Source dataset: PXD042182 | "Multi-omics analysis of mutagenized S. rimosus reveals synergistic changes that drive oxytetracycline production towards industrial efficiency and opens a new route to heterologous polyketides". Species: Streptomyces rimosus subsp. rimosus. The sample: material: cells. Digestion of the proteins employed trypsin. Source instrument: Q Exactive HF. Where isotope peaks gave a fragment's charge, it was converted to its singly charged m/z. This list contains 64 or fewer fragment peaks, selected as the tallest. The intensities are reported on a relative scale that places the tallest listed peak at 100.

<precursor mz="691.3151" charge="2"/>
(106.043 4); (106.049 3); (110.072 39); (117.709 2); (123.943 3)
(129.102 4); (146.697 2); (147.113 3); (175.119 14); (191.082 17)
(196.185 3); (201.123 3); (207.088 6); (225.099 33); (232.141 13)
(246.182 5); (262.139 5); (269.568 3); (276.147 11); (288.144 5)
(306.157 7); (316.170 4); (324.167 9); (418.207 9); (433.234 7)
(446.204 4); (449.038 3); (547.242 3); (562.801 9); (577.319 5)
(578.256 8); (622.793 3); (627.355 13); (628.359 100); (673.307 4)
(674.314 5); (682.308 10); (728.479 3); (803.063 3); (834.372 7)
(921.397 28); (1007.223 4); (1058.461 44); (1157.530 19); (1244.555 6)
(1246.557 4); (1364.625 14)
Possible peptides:
  HSVHSTWEGEGR	almost certain, 99%
PTMs: none
Formula: C58H84N20O20
Bond coverage: 9 of 11
Precursor neutral mass: 1380.616 Da
Termini: one end was not made by the enzyme
Order taken from the database: T6-W7, G9-E10
Ion assignments: 110.072 is imm(H), 175.119 is y1, 207.088 is b2-H2O, 225.099 is b2, 232.141 is y2, 306.157 is b3-H2O, 324.167 is b3, 418.207 is y4, 547.242 is y5, 622.793 is y11 2+, 682.308 is p-H2O 2+, 834.372 is y7, 921.397 is y8, 1058.461 is y9, 1157.530 is y10, 1244.555 is y11